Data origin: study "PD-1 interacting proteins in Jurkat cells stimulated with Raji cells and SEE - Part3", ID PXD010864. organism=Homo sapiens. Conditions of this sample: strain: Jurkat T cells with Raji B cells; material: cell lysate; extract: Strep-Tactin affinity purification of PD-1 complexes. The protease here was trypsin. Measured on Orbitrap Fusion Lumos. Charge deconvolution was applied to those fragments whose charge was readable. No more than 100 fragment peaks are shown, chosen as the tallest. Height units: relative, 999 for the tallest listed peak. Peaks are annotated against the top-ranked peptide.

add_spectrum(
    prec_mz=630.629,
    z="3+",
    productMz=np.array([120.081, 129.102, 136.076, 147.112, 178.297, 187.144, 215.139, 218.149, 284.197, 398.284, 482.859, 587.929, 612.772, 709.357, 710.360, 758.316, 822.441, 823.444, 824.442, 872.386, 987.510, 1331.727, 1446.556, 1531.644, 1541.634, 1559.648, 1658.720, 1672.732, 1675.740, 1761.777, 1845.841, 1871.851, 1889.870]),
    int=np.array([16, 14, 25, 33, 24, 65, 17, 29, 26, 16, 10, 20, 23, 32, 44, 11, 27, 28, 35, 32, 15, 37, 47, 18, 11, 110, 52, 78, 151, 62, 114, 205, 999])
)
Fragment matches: 147.112 y1 | 218.149 y2 | 1675.740 y13 | 215.139 b2 | 1446.556 b11 | 1559.648 b12 | 1672.732 b13 | 872.386 b14^2+ | 129.102 y1-18 | 1658.720 y13-17 | 1541.634 b12-18 | 187.144 a2 | 1531.644 a12 | 1889.870 precursor | 136.076 imm Y
Best match: TLNDMRQEYEQLIAK with a calcium ion in place of two protons (+37.947 Da) (unlocalised)
Probability: 40%
Other contenders: none close